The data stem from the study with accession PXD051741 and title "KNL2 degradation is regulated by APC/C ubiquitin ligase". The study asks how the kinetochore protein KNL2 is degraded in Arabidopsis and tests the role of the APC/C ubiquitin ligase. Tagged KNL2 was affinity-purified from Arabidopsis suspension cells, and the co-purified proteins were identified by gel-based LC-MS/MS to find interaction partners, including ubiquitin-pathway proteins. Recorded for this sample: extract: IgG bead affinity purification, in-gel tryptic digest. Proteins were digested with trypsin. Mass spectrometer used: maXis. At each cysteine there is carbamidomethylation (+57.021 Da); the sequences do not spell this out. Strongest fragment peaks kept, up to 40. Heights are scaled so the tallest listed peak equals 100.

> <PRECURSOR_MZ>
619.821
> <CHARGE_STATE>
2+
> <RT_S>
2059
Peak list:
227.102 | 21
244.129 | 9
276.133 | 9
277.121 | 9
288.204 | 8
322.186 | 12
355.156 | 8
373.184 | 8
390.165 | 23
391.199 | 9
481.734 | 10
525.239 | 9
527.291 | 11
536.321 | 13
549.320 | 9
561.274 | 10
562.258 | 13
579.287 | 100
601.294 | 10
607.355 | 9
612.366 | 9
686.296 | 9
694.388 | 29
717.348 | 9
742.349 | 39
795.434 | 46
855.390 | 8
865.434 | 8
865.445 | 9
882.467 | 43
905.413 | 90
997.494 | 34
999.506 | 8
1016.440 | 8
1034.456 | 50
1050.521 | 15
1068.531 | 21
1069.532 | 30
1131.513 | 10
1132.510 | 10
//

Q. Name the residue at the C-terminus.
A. It is arginine (R).

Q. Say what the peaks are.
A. 288.204 [y2+ +LR] | 536.321 [y4+ +TF] | 607.355 [y5+ +A] | 694.388 [y6+ +S] | 795.434 [y7+ +T] | 882.467 [y8+ +S] | 997.494 [y9+ +N(+0.98)] | 1068.531 [y10+ +A] | 865.445 [y8-NH3+] | 1050.521 [y10-H2O+] | 686.296 [b8-NH3+]

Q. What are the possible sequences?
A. AVAN(+0.98)STSATFLR (confidence 99%)

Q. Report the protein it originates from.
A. 26S proteasome regulatory subunit 4 homolog A (RPT2A, Q9SZD4), residues 241 to 252; number of other genes with the same peptide: 3.

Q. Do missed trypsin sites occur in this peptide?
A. No.

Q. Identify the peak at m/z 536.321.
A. m/z 536.321 is y4+: the last 4 residues (TFLR), charge 1+.

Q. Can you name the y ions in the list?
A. y2, y4, y5, y6, y7, y8, y9 and y10.